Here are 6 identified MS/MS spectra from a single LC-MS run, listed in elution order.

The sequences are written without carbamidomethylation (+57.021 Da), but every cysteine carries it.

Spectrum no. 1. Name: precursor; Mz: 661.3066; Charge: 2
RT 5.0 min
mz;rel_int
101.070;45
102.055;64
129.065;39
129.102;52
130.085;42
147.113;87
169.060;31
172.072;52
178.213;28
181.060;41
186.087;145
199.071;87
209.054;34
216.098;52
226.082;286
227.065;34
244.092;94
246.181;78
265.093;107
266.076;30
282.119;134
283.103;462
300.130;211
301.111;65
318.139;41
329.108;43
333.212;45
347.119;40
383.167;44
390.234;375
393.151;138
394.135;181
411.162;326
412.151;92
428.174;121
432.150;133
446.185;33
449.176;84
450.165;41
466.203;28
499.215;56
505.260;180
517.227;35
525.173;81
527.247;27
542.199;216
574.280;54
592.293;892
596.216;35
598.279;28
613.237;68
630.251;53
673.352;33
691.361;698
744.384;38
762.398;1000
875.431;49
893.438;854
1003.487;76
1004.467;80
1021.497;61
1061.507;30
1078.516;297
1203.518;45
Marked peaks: 147.11 -> y1 | 246.18 -> y2 | 333.21 -> y3 | 390.23 -> y4 | 505.26 -> y5 | 592.29 -> y6 | 691.36 -> y7 | 762.40 -> y8 | 893.44 -> y9 | 1021.50 -> y10 | 1078.52 -> y11 | 244.09 -> b2 | 301.11 -> b3 | 129.10 -> y1-H2O | 130.09 -> y1-NH3 | 574.28 -> y6-H2O | 673.35 -> y7-H2O | 744.38 -> y8-H2O | 875.43 -> y9-H2O | 1003.49 -> y10-H2O | 1004.47 -> y10-NH3 | 226.08 -> b2-H2O | 227.07 -> b2-NH3 | 283.10 -> b3-H2O | 411.16 -> b4-H2O | 542.20 -> b5-H2O | 613.24 -> b6-H2O | 102.06 -> a1 | 216.10 -> a2 | 172.07 -> int NG | 186.09 -> int GQ | 300.13 -> int NGQ | 347.12 -> int SDGS | 101.07 -> imm Q
Assignment: ENGQMAVSDGSVK [confident]
Mods: none
Molecular formula: C52H88N16O22S
Mass error: +0.5 ppm
Bonds covered: 11 of 12
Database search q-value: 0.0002
Order not shown by the fragments: E1-N2

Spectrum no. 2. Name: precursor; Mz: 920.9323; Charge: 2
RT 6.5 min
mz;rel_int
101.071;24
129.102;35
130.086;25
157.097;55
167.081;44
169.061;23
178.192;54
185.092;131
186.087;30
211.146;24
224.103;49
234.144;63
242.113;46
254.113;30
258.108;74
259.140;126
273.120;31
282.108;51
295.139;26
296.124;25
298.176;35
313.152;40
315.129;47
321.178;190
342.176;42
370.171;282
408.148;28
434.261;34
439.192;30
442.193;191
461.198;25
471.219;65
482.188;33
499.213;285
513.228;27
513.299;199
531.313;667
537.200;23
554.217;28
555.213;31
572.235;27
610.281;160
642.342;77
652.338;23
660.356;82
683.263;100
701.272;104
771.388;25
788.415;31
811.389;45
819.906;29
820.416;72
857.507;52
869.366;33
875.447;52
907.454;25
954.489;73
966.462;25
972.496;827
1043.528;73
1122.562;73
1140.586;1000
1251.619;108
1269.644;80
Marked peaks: 234.14 -> y2 | 321.18 -> y3 | 434.26 -> y4 | 531.31 -> y5 | 660.36 -> y6 | 788.42 -> y7 | 875.45 -> y8 | 972.50 -> y9 | 1043.53 -> y10 | 1140.59 -> y11 | 1269.64 -> y12 | 771.39 -> y15++ | 819.91 -> y16++ | 572.24 -> b6 | 701.27 -> b7 | 869.37 -> b9 | 129.10 -> y1-H2O | 130.09 -> y1-NH3 | 513.30 -> y5-H2O | 642.34 -> y6-H2O | 954.49 -> y9-H2O | 1122.56 -> y11-H2O | 1251.62 -> y12-H2O | 811.39 -> y16-NH3++ | 282.11 -> b3-H2O | 554.22 -> b6-H2O | 555.21 -> b6-NH3 | 683.26 -> b7-H2O | 157.10 -> int SP-CO | 167.08 -> int SP-H2O | 185.09 -> int SP | 186.09 -> int GQ | 211.15 -> int PL | 224.10 -> int PSG-H2O | 242.11 -> int PSG | 258.11 -> int QE | 273.12 -> int SGQ | 295.14 -> int PSQ-H2O | 298.18 -> int PLS | 313.15 -> int PSQ | 315.13 -> int GQE | 370.17 -> int PSGQ | 442.19 -> int PSQE | 499.21 -> int PSGQE | 610.28 -> int PAPSQE | 101.07 -> imm Q
Assignment: DSPSGQEPAPSQEPLSSK [confident]
Mods: none
Molecular formula: C76H121N21O32
Mass error: +0.8 ppm
Bonds covered: 13 of 17
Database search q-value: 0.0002
Order not shown by the fragments: D1-S2, S4-Q6, S17-K18

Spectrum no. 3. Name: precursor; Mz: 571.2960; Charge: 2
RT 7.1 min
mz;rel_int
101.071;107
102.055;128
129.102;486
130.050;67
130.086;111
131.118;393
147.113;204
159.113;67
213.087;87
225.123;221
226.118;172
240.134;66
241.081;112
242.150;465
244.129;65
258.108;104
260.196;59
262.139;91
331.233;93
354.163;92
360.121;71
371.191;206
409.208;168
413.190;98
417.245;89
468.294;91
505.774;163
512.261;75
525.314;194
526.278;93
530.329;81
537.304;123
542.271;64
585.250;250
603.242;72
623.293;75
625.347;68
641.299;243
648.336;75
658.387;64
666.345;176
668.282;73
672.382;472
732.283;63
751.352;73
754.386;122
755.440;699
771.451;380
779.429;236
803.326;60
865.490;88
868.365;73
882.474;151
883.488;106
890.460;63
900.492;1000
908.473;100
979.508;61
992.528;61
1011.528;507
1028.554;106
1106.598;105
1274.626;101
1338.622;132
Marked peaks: 417.25 -> y3 | 530.33 -> y4 | 658.39 -> y5 | 755.44 -> y6 | 865.49 -> y7-H2O | 241.08 -> b2-H2O | 102.06 -> a1 | 101.07 -> imm Q
Assignment: EEQPQLLER [probable]
Mods: none
Molecular formula: C48H80N14O18
Mass error: -0.0 ppm
Bonds covered: 4 of 8
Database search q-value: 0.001
Order not shown by the fragments: E1-Q3, L7-R9

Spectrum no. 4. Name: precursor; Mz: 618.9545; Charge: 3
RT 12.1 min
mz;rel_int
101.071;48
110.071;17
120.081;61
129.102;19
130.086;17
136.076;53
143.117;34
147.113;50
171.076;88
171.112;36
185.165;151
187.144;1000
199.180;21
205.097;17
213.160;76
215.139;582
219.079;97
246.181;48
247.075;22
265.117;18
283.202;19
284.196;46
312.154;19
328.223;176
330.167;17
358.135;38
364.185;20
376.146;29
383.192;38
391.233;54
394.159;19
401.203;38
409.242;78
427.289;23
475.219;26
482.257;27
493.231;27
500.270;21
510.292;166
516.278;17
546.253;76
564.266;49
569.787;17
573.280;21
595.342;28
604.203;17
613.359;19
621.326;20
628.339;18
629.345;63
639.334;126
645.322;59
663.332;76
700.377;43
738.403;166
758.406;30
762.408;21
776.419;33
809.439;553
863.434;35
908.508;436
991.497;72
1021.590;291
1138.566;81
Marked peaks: 147.11 -> y1 | 391.23 -> y3 | 629.35 -> y5 | 700.38 -> y6 | 863.43 -> y7 | 991.50 -> y9 | 1138.57 -> y10 | 569.79 -> y10++ | 247.08 -> b2 | 604.20 -> b5 | 129.10 -> y1-H2O | 130.09 -> y1-NH3 | 219.08 -> a2 | 101.07 -> imm Q | 110.07 -> imm H | 120.08 -> imm F | 136.08 -> imm Y
Assignment: DMDNQIFGAYATHPFK [probable]
Mods: none
Molecular formula: C84H119N21O25S
Mass error: +0.5 ppm
Bonds covered: 9 of 15
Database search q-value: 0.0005
Order not shown by the fragments: D1-M2, D3-Q5, G8-A9, T12-H13, P14-F15

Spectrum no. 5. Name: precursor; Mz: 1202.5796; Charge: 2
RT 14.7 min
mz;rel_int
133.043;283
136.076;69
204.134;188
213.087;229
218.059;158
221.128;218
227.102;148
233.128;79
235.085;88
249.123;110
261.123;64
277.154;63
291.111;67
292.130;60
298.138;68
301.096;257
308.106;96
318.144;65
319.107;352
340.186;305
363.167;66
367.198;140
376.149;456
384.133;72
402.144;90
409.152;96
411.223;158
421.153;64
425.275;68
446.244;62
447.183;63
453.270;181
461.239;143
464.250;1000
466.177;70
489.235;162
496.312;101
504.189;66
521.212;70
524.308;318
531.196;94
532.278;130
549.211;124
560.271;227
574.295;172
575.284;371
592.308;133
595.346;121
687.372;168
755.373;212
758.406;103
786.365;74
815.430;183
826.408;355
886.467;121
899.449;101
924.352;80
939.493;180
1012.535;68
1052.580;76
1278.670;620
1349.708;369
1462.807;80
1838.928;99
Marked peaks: 204.13 -> y2 | 367.20 -> y3 | 464.25 -> y4 | 592.31 -> y5 | 755.37 -> y6 | 826.41 -> y7 | 939.49 -> y8 | 1052.58 -> y9 | 1278.67 -> y11 | 1349.71 -> y12 | 249.12 -> b2 | 409.15 -> b3 | 466.18 -> b4 | 575.28 -> y5-NH3 | 549.21 -> b5-H2O | 924.35 -> b8-H2O | 221.13 -> a2 | 213.09 -> int PD | 218.06 -> int CG | 227.10 -> int PE | 233.13 -> int PY-CO | 261.12 -> int PY | 277.15 -> int YI | 292.13 -> int YQ | 298.14 -> int APE | 301.10 -> int CGT-H2O | 308.11 -> int FC | 318.14 -> int PYG | 319.11 -> int CGT | 340.19 -> int PEI | 363.17 -> int AYQ | 376.15 -> int PDY | 411.22 -> int IAPE | 453.27 -> int PEII | 489.24 -> int PDYI | 524.31 -> int PEIIA | 560.27 -> int PDYIA | 687.37 -> int PEIIAY | 133.04 -> imm C(cam) | 136.08 -> imm Y
Assignment: TFCGTPDYIAPEIIAYQPYGK [confident]
Mods: only the fixed ones
Molecular formula: C112H162N24O33S
Mass error: -0.4 ppm
Bonds covered: 13 of 20
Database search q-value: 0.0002
Order not shown by the fragments: T1-F2, T5-I9, P11-E12, G20-K21

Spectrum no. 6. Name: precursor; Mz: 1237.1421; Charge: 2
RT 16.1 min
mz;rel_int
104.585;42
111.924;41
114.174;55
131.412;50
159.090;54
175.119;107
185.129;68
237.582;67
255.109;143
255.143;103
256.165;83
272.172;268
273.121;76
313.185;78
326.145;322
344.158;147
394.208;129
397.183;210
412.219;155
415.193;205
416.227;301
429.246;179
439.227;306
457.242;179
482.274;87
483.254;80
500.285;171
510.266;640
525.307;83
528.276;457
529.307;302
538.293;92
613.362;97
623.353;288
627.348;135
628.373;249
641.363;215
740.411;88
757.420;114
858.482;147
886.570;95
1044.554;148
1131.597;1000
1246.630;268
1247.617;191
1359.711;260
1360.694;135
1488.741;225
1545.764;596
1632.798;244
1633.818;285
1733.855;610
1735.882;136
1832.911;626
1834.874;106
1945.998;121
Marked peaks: 175.12 -> y1 | 272.17 -> y2 | 416.23 -> y4 | 529.31 -> y5 | 628.37 -> y6 | 757.42 -> y7 | 858.48 -> y8 | 1044.55 -> y10 | 1131.60 -> y11 | 1246.63 -> y12 | 1359.71 -> y13 | 1488.74 -> y14 | 1545.76 -> y15 | 1632.80 -> y16 | 1733.86 -> y17 | 1832.91 -> y18 | 1946.00 -> y19 | 273.12 -> b4 | 344.16 -> b5 | 457.24 -> b6 | 528.28 -> b7 | 641.36 -> b8 | 255.14 -> y2-NH3 | 255.11 -> b4-H2O | 326.15 -> b5-H2O | 439.23 -> b6-H2O | 510.27 -> b7-H2O | 623.35 -> b8-H2O | 429.25 -> a6 | 500.29 -> a7 | 613.36 -> a8 | 185.13 -> int AL | 256.17 -> int ALA
Assignment: GGGTALAIVTSGELDSSVTEVLGSPR [confident]
Mods: none
Molecular formula: C104H177N29O40
Mass error: -0.5 ppm
Bonds covered: 20 of 25
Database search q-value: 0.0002
Order not shown by the fragments: G1-T4, S17-V18, G23-S24

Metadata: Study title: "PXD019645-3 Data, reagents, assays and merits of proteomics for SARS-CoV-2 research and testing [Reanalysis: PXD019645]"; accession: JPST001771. Conditions of this sample: material: cells. Proteins were digested with trypsin. MS/MS acquired on Orbitrap Fusion Lumos.